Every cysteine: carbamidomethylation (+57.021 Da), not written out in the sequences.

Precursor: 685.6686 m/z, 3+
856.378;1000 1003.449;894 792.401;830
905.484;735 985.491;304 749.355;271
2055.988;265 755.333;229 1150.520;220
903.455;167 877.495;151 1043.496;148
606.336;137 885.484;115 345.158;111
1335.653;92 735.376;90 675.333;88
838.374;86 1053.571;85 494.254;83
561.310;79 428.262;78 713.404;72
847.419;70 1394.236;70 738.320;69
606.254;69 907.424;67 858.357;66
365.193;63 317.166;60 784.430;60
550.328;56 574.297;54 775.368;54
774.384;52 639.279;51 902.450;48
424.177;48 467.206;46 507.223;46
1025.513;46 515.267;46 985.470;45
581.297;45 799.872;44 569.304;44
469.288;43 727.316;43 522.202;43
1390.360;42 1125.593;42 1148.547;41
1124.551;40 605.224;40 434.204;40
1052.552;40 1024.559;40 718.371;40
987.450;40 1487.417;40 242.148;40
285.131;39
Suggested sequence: NHLQLEGLFFTN[-17.0265]GEHTSK
Posterior probability: 25%
Peaks accounted for:
  242.148 internal LQ
  365.193 b3
  606.336 b5
  735.376 b6
  755.333 y7
  774.384 b7-H2O
  775.368 b7-NH3
  792.401 b7
  838.374 y8-H2O
  856.378 y8
  877.495 a8
  902.450 y16 2+
  905.484 b8
  1003.449 y9
  1024.559 a9
  1052.552 b9
  1150.520 y10

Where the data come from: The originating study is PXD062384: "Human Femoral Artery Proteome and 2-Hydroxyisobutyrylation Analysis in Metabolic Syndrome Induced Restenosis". The specimen is from Homo sapiens. The protease here was trypsin. Instrument of acquisition: timsTOF Pro. The software merged each recognised isotope cluster into one peak at charge 1.